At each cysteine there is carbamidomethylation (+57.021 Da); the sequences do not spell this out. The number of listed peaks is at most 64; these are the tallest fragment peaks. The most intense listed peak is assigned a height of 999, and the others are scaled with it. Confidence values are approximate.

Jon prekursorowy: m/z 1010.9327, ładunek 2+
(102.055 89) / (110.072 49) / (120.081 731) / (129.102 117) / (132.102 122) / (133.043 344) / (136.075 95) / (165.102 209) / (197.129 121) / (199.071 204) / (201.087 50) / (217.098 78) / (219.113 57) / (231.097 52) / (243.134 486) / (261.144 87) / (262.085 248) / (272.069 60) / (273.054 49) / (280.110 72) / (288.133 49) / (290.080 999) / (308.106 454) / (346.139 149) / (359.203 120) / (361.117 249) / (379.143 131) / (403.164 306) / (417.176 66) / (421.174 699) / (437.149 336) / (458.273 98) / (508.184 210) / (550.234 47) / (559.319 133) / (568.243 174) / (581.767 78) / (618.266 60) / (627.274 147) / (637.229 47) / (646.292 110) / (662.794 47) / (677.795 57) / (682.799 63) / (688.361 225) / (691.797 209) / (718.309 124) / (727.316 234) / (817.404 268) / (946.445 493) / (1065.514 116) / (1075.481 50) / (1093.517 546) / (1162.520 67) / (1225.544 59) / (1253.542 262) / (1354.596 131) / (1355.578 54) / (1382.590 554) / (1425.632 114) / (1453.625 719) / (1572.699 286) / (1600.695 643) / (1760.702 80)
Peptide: TTRVTEEEFCEAFCEL
How sure: 99%
Calculated mass: 2019.8554 Da
Precursor mass error: -2.2 ppm
Bond coverage: 13 of 15
Protein match: Inactive phospholipase C-like protein 1 (PLCL1, Q15111)
Position in protein: 295-310
Stretches of unproven order: T1-R3
Matched peaks: 102.055: imm E | 120.081: imm F | 132.102: y1 | 133.043: imm C(cam) | 201.087: EA internal | 219.113: AF internal | 231.097: TE internal | 243.134: y2-H2O | 261.144: y2 | 262.085: CE-CO internal | 272.069: CE-H2O internal | 280.110: FC-CO internal | 290.080: CE internal | 308.106: FC internal | 359.203: b3 | 361.117: CEA internal | 379.143: AFC internal | 403.164: y3-H2O | 421.174: y3 | 437.149: EFC internal | 458.273: b4 | 508.184: FCEA internal | 550.234: y4-H2O | 559.319: b5 | 568.243: y4 | 618.266: b10-H2O(2+) | 627.274: b10(2+) | 682.799: b11-H2O(2+) | 688.361: b6 | 691.797: b11(2+) | 718.309: b12-H2O(2+) | 727.316: b12(2+) | 817.404: b7 | 946.445: b8 | 1065.514: a9 | 1093.517: b9 | 1225.544: a10 | 1253.542: b10 | 1354.596: a11 | 1382.590: b11 | 1425.632: a12 | 1453.625: b12 | 1572.699: a13 | 1600.695: b13

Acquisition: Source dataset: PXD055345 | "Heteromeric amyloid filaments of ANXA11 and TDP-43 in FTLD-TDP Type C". The sample is from Homo sapiens. Conditions of this sample: material: prefrontal cortex, sarkosyl-insoluble filament extract; clinical group: FTLD-TDP type C; extract: sarkosyl-insoluble, chymotrypsin digest; fraction: 1. The peptides come from proteins digested with chymotrypsin. MS2 spectra: HCD, acquired on Q Exactive Plus.